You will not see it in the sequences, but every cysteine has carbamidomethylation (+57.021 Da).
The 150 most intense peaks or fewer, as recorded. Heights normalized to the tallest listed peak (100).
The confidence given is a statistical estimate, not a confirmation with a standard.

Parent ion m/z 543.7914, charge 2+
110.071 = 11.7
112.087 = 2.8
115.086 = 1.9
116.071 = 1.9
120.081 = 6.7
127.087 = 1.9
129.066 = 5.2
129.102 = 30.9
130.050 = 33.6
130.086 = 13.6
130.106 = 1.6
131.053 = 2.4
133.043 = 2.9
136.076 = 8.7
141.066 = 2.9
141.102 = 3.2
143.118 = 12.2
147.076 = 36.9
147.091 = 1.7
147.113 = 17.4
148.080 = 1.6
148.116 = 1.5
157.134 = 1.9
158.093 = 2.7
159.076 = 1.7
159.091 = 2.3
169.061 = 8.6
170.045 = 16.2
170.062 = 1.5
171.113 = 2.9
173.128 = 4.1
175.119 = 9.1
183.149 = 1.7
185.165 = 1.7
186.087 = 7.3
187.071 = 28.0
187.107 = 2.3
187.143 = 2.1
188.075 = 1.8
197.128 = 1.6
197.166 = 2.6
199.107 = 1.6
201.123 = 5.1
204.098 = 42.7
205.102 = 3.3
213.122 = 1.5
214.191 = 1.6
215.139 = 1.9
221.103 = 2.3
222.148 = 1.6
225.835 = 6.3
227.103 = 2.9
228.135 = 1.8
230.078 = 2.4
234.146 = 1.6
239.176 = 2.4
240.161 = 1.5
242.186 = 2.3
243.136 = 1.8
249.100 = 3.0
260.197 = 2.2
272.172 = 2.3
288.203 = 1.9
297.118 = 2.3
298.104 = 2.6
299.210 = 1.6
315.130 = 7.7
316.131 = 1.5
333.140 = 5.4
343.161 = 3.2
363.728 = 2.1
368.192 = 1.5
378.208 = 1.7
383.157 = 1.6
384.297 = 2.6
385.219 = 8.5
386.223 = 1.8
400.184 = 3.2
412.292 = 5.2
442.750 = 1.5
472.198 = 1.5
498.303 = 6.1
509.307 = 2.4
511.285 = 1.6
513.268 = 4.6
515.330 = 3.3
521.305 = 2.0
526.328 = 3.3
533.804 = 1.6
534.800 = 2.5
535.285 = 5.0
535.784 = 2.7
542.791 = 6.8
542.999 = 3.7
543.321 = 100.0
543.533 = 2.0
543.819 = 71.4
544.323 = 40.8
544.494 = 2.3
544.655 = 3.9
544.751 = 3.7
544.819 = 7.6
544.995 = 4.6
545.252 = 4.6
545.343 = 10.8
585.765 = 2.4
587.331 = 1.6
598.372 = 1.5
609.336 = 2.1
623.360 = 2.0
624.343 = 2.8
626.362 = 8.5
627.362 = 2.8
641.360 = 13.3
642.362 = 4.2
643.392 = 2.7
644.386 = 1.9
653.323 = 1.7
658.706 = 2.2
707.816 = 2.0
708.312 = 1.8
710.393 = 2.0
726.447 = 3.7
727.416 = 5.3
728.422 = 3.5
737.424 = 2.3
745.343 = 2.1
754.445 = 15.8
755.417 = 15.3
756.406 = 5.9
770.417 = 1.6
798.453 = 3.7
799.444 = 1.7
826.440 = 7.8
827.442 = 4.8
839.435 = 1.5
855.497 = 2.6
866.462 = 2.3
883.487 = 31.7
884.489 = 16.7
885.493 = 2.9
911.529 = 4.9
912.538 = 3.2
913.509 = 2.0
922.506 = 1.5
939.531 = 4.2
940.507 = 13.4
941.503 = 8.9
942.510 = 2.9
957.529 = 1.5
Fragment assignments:
- y(2), 204.098
- y(1), 147.076
- y(1)-NH3, 130.050
- b(8), 883.487
- y(2)-NH3, 187.071
- b(8) isotope, 884.489
- b(7), 754.445
- b(9), 940.507
- b(6), 641.360
- int(LG-CO), 143.118
- b(9) isotope, 941.503
- y(3)-H2O, 315.130
- y(2)-H2O, 186.087
- y(3), 333.140
- b(4), 412.292
- y(1)-H2O, 129.066
- b(6) isotope, 642.362
- a(7), 726.447
- y(2) isotope, 205.102
- int(GIND), 400.184
- int(IND), 343.161
- b(8) 2nd isotope, 885.493
- b(9) 2nd isotope, 942.510
- int(LG), 171.113
- a(4), 384.297
- a(8), 855.497
- int(ND), 230.078
- y(1)-NH3 isotope, 131.053
- b(5)-NH3, 509.307
- b(8)-NH3, 866.462
- b(7)-NH3, 737.424
- b(2), 242.186
- y(2)-NH3 isotope, 188.075
- int(IN), 228.135
- b(3), 299.210
- y(1) isotope, 148.080
- a(2), 214.191
- b(9)-H2O, 922.506
- y(3)-H2O isotope, 316.131
Sequence: KLGINDIEGQ (confident)
Modified residues: none; Molecular formula: C46H79N13O17; Monoisotopic mass: 1085.5717 Da; Precursor error: -3.2 ppm; From protein: AT-rich interactive domain-containing protein 2 (ARID2, Q68CP9); Residues: 275-284; Taxon: Homo sapiens; Precursor neutral mass: 1085.568 Da; Specificity: one end was not made by the enzyme

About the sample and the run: The sample material stems from Homo sapiens. Sample details: strain: Expi293F; material: purified recombinant PBAF complex bound to acetylated nucleosome; treatment: DSS cross-linking with ADP-BeF3. The peptides result from digestion with trypsin. Data were collected with HCD fragmentation on Q Exactive.